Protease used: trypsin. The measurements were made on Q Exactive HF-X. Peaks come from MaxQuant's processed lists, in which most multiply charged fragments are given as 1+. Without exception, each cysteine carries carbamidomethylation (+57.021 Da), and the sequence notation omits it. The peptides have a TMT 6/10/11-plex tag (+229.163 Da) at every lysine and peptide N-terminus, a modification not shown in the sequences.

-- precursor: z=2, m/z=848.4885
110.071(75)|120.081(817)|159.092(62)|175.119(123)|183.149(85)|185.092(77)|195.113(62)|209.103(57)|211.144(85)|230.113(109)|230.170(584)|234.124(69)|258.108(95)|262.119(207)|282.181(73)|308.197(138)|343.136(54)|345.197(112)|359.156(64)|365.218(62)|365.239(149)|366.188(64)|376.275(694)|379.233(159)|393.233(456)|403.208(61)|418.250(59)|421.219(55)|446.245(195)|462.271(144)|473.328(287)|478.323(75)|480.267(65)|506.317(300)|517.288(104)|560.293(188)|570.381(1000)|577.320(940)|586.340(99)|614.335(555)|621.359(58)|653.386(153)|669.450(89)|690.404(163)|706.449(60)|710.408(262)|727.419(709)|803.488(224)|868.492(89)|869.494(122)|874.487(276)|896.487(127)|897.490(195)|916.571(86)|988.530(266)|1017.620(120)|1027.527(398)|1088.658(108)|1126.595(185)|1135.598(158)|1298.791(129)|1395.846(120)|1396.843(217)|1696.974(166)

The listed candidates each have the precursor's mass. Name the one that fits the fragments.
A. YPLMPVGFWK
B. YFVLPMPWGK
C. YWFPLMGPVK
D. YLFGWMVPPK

D = YLFGWMVPPK. The matched b and y ions number 2 for A, 2 for B, 2 for C and 11 for D.

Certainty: 0.99
Annotation: 570.381: y3 | 120.081: imm F | 376.275: y1 | 230.170: intact tag | 393.233: b1 | 1027.527: b6 | 506.317: b2 | 473.328: y2 | 710.408: b4 | 1126.595: b7 | 653.386: b3 | 365.239: a1 | 896.487: b5 | 669.450: y4 | 868.492: a5 | 478.323: a2 | 159.092: imm W